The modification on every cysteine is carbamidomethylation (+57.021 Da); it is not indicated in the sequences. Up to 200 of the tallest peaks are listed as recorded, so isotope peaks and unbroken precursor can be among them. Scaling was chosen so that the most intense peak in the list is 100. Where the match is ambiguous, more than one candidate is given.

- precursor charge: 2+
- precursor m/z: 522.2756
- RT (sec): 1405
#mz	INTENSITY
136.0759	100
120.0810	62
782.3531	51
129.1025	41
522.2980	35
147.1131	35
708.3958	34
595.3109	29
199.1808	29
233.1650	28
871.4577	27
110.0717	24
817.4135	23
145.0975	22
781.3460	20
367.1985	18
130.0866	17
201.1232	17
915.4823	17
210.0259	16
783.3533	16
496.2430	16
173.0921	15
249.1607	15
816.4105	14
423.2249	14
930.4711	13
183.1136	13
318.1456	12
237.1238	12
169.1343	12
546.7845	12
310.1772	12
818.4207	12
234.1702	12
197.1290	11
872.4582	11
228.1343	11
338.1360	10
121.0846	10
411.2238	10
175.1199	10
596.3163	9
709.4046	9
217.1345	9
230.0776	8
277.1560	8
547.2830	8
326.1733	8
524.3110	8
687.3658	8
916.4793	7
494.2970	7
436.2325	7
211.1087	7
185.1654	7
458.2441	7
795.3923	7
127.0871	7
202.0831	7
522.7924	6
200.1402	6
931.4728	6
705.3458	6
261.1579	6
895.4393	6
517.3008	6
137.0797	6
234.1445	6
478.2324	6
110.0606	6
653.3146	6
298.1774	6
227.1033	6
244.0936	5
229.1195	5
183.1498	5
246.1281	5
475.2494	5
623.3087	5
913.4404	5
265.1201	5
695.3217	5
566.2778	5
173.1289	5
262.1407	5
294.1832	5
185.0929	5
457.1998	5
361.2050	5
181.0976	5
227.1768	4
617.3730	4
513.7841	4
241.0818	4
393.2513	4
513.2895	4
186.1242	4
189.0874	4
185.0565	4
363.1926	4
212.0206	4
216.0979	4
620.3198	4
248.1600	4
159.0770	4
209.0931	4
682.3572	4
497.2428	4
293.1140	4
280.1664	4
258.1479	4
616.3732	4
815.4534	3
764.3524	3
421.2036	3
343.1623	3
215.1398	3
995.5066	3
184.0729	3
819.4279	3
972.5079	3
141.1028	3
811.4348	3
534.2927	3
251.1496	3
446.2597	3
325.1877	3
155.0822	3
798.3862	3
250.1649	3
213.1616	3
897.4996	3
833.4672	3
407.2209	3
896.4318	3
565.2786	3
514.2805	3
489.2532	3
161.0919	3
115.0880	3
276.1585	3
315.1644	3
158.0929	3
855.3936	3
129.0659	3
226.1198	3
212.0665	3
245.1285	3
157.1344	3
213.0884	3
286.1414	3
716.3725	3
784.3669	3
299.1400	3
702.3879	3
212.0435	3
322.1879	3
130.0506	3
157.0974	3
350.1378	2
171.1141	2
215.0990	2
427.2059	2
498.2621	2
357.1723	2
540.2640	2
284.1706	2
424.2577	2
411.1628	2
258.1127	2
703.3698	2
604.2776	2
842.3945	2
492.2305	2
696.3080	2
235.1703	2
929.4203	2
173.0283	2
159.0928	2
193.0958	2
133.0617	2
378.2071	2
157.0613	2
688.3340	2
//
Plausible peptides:
#1 ATYLVEGYK, 99%
PTMs: none
Molecular formula: C49H74N10O15
Theoretical neutral mass: 1042.5335 Da
Mass error: +3.0 ppm
Share of listed intensity explained: 29%
Bond coverage: 8 of 8
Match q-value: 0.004
Precursor neutral mass: 1042.537 Da
Stretches of unproven order: none
Peak labels: 136.0759 imm(Y) | 129.1025 y1-H2O | 147.1131 y1 | 708.3958 y6 | 595.3109 y5 | 871.4577 y7 | 145.0975 a2 | 367.1985 y3 | 130.0866 y1-NH3 | 496.2430 y4 | 173.0921 b2 | 318.1456 b3-H2O | 310.1772 y2 | 872.4582 y7 isotope | 596.3163 y5 isotope | 709.4046 y6 isotope | 436.2325 y7++ | 137.0797 imm(Y) isotope | 478.2324 y4-H2O | 497.2428 y4 isotope | 972.5079 y8 | 155.0822 b2-H2O | 286.1414 internal VEG | 350.1378 internal EGY

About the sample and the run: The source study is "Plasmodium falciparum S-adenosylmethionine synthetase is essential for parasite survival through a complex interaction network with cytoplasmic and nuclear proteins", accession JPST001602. Sample conditions: organism: Plasmodium falciparum; strain: NF54; extract: streptavidin pull-down of biotinylated proteins; method: nanoLC-MS/MS Orbitrap Exploris 480 DDA positive mode. The peptides result from digestion with trypsin. The experiment used HCD for fragmentation.